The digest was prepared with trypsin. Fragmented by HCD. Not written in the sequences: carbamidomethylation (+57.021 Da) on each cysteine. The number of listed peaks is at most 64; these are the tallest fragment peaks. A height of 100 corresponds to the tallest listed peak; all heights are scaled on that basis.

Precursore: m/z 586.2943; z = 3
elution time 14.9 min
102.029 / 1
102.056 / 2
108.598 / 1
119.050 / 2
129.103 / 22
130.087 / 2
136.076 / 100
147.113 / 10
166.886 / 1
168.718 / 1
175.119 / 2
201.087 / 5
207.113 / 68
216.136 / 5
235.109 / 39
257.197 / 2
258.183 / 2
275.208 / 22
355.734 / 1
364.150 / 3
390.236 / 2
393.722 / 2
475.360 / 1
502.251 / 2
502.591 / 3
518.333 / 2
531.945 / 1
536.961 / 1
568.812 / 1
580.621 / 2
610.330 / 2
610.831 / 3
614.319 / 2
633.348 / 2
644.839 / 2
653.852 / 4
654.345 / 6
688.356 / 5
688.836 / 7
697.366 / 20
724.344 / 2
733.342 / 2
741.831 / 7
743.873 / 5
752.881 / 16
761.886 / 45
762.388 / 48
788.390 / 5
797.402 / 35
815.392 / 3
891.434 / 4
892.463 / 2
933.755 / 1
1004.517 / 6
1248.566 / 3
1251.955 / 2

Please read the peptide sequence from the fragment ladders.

Precursor at m/z 586.2943 and 3+, hence neutral mass 1755.861 Da.

y series, read from the C-terminus, starting from water plus a proton (19.018):
y1 147.113: +128.095 = K
y2 275.208: +128.095 = K
y3 390.236: +115.028 = D
y4 518.333: +128.097 = K
y5 633.348: +115.015 = D
y6 762.388: +129.040 = E
y7 891.434: +129.046 = E
y8 1004.517: +113.083 = L/I
Step from the last y ion to MH+: 752.35 = a gap, left open

b series, N-terminal residue first, counted from a proton (1.007):
b2 235.109: +234.102 = a gap that may be A + Y, or F + S, or H + P (this step gives no order)
b3 364.150: +129.041 = E

Between the cleavages of b 364.150 and y 1004.517, by the precursor mass: 389.21 = a gap, left open

From these steps alone: <234.102>E<389.21>LEEDKDKK. L stands for leucine or isoleucine, which have the same mass.

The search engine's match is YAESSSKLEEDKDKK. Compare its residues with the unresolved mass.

The gap of 234.102 is YA, calculated 234.100.
The gap of 389.21 is SSSK, calculated 389.191.
Its calculated mass is 1755.853 Da, and the precursor gives 1755.861.

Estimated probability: 99%
Fragment annotation: Imm-E 102.06 | y1-H2O 129.10 | y1-NH3 130.09 | Imm-Y 136.08 | y1 147.11 | int AE 201.09 | a2 207.11 | int SK 216.14 | b2 235.11 | y2-H2O 257.20 | y2-NH3 258.18 | y2 275.21 | b3 364.15 | y3 390.24 | y4 518.33 | p-NH3+++ 580.62 | y10++ 610.33 | y10++ isotope 610.83 | y5 633.35 | y11-H2O++ 644.84 | y11++ 653.85 | y12-H2O++ 688.36 | y12-NH3++ 688.84 | y12++ 697.37 | b13++ 741.83 | y13-H2O++ 752.88 | y13++ 761.89 | y6 762.39 | y14-H2O++ 788.39 | y14++ 797.40 | y7 891.43 | y8 1004.52